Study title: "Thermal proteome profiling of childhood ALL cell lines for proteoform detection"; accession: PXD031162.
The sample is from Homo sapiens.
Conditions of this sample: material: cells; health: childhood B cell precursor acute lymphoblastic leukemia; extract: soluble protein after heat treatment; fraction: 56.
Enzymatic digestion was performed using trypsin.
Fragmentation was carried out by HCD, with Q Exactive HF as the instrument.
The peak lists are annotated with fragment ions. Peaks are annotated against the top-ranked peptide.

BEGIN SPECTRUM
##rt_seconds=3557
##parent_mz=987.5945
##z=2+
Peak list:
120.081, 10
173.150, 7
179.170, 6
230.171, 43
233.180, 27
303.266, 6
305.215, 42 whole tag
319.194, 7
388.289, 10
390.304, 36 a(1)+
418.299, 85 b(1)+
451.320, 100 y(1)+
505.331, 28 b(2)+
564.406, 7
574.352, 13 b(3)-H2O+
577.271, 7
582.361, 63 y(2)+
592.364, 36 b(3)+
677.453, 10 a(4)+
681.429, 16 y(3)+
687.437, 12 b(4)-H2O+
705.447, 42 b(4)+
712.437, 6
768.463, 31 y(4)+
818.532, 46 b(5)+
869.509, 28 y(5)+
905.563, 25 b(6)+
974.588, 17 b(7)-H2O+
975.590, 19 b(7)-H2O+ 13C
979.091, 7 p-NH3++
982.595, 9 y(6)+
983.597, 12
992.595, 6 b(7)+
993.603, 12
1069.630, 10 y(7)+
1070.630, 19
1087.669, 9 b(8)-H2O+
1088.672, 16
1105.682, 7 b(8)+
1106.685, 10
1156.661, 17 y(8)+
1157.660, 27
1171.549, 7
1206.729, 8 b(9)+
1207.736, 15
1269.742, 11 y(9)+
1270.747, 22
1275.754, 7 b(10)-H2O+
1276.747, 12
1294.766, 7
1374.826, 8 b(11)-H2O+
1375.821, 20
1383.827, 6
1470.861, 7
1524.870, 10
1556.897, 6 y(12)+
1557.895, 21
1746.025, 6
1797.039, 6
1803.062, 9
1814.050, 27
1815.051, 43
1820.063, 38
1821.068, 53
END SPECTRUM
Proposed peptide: (+304.21)-ISSILSSLTSVMK(+304.21) [0.99]
PTMs: a TMTpro tag on the N-terminus and a TMTpro tag on K13 | Chemical formula: C75[13C]14H158N16[15N]4O26S | Theoretical neutral mass: 1973.1728 Da | Error: +0.8 ppm | Explained intensity: 58% | Observed mass: 1973.174 Da